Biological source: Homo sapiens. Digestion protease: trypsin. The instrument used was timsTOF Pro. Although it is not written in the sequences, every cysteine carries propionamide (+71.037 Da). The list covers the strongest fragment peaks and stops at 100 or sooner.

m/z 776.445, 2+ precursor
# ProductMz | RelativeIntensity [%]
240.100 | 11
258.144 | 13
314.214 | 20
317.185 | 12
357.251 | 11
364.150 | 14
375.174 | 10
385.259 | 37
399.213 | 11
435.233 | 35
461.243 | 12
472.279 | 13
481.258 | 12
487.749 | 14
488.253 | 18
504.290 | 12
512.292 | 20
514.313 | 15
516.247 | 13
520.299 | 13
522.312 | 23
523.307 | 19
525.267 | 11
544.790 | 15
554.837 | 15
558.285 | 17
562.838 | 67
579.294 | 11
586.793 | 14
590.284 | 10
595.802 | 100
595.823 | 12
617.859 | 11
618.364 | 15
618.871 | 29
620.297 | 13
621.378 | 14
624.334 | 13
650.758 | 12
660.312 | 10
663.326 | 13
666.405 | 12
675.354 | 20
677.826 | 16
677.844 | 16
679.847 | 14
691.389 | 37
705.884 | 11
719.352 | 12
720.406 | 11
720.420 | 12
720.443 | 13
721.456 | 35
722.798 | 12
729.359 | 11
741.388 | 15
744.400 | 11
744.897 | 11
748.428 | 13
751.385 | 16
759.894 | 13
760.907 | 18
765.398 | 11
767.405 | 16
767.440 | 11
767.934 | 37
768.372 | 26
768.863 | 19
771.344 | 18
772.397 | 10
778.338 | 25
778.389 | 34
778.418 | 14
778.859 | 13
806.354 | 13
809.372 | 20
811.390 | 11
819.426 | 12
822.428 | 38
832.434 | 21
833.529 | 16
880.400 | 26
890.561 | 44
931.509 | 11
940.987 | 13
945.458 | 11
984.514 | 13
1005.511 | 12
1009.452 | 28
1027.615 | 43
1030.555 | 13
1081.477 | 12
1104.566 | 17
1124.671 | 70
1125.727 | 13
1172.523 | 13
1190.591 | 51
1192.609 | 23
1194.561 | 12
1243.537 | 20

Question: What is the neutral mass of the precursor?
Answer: Evaluating 2 × (m/z − 1.00728) gives 1550.875 Da.

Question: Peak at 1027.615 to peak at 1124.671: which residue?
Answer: The peaks are 97.056 apart, matching proline (P) with residue mass 97.053.

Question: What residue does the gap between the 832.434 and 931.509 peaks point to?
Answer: The match is valine (V): gap 99.075, residue mass 99.068.

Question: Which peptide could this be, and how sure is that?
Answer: GLEQPHGLVVHPLR
Est. probability: 99%

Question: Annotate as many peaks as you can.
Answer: y3 = 385.259; y4 = 522.312; y5 = 621.378; y6 = 720.443; y7 = 833.529; y8 = 890.561; y9 = 1027.615; y9++ = 514.313; y10 = 1124.671; y10++ = 562.838; y12++ = 691.389; b5 = 525.267; b7 = 719.352; b8 = 832.434; b9 = 931.509; b10 = 1030.555; y11-NH3++ = 618.364; b12-NH3++ = 624.334; p-H2O++ = 767.440; p-NH3++ = 767.934; int(PHGLV) = 504.290

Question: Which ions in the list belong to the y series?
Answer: y3, y4, y5, y6, y7, y8, y9, y10 and y12.

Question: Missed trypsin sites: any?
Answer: Zero missed sites.

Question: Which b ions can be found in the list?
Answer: b5, b7, b8, b9 and b10.